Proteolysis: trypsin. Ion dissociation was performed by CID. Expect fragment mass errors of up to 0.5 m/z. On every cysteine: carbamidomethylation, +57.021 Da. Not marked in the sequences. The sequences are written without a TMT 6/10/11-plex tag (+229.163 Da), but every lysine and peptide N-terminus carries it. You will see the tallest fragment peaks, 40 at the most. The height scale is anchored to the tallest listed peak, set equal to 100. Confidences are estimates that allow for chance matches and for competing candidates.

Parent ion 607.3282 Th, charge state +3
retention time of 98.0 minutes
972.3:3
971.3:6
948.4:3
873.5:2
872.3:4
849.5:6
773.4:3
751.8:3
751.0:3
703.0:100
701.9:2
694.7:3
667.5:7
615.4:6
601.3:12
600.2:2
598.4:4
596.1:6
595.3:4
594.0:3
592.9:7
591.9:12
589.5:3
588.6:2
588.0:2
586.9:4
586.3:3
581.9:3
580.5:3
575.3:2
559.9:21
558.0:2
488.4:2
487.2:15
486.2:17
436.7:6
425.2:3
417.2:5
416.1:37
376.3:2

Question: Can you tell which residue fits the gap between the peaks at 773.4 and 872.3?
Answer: gap=98.9; residue=valine (V); residue mass=99.1

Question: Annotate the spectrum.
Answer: 416.1 y4 | 615.4 y6 +QA | 849.5 y8 +FS | 425.2 y8 2+ | 948.4 y9 +V | 773.4 b5 | 872.3 b6 +V | 559.9 b8 2+ +VF | 667.5 b10 2+ +SQ | 703.0 b11 2+ +A | 486.2 b7 2+ or a3 | 601.3 parent-H2O 3+ | 417.2 y4 M+1 | 873.5 b6 M+1

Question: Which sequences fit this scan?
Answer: VGQCVVVFSQAPSGR
Assignment confidence: confident

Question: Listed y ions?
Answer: y4, y6, y8 and y9.